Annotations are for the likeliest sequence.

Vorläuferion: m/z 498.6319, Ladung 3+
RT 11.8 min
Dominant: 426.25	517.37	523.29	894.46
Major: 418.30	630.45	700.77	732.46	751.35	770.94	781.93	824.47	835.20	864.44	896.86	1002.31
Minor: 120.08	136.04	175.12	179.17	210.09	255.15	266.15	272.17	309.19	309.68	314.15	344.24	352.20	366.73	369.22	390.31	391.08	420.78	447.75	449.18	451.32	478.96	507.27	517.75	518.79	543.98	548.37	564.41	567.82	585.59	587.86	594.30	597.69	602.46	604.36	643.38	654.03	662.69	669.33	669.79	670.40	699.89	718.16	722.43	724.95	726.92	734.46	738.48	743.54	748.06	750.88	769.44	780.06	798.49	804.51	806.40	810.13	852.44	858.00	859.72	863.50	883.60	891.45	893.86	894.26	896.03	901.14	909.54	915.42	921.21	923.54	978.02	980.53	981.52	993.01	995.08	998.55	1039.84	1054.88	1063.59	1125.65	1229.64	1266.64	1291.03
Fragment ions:
175.12 → y1 +R
272.17 → y2 +P
369.22 → y3 +P
426.25 → y4 +G
523.29 → y5 +P
751.35 → y7 +N[-17.0265]M
864.44 → y8 +L
418.30 → b1 +[+304.2071]-L
517.37 → b2 +V
630.45 → b3 +L
743.54 → b4 +L
1125.65 → b8
255.15 → y2-NH3
352.20 → y3-NH3
390.31 → a1
602.46 → a3
Proposed peptides:
#1 [+304.2071]-LVLLN[-17.0265]MPGPPR 0.75
Measured neutral mass: 1492.874 Da

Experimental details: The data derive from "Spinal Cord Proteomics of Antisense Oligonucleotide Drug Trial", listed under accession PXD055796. Sampled organism(s): Homo sapiens. The sample: run type: fraction series; material: spinal cord tissue; extract: high-pH reversed-phase peptide fraction; fraction: 43. Protease used: trypsin. The fragmentation method was HCD, and the measurements were made on Orbitrap Astral.